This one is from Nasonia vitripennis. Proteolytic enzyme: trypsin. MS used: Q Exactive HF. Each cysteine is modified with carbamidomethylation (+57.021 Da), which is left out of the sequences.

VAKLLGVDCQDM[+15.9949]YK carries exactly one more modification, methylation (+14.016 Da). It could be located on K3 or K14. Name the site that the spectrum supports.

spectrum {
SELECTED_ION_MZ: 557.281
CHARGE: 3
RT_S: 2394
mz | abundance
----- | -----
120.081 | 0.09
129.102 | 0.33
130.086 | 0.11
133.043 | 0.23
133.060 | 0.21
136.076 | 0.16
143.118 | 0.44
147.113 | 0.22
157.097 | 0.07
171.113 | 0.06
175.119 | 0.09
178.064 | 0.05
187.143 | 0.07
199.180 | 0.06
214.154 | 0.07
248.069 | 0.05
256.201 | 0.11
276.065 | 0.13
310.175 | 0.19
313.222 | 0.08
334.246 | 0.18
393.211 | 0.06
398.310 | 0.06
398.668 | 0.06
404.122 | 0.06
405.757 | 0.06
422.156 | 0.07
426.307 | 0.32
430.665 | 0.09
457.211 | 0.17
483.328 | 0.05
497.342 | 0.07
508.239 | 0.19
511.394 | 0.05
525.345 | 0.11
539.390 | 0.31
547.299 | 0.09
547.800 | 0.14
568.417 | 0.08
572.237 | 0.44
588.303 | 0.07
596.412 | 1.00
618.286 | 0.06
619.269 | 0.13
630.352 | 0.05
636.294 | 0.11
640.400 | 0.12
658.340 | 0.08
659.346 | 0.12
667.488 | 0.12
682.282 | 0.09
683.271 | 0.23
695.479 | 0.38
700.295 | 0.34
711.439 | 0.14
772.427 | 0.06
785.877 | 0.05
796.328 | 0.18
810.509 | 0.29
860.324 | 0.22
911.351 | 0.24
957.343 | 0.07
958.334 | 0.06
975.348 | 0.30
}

y4 at 572.237, b6 at 596.412 and b7 at 695.479 can be explained by K3 but not by K14. The modification is on K3: VAK[+14.0157]LLGVDCQDM[+15.9949]YK.

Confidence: probable, 90%
Peak identities:
129.102 y1-H2O
130.086 y1-NH3
133.043 immonium C(cam)
136.076 immonium Y
143.118 a2
147.113 y1
157.097 GV internal
171.113 b2
214.154 AK[+14.0157] internal
248.069 DC-CO internal
256.201 K[+14.0157]L internal
276.065 DC internal
310.175 y2
313.222 b3
393.211 y3-CH4SO
398.310 a4
398.668 y6-CH4SO 2+
404.122 DCQ internal
405.757 b8 2+
422.156 y6-NH3 2+
426.307 b4
430.665 y6 2+
457.211 y3
508.239 y4-CH4SO
511.394 a5
539.390 b5
568.417 a6
572.237 y4
596.412 b6
636.294 y5-CH4SO
667.488 a7
682.282 y5-H2O
683.271 y5-NH3
695.479 b7
700.295 y5
785.877 y13 2+
796.328 y6-CH4SO
810.509 b8
860.324 y6
911.351 y7-CH4SO
957.343 y7-H2O
958.334 y7-NH3
975.348 y7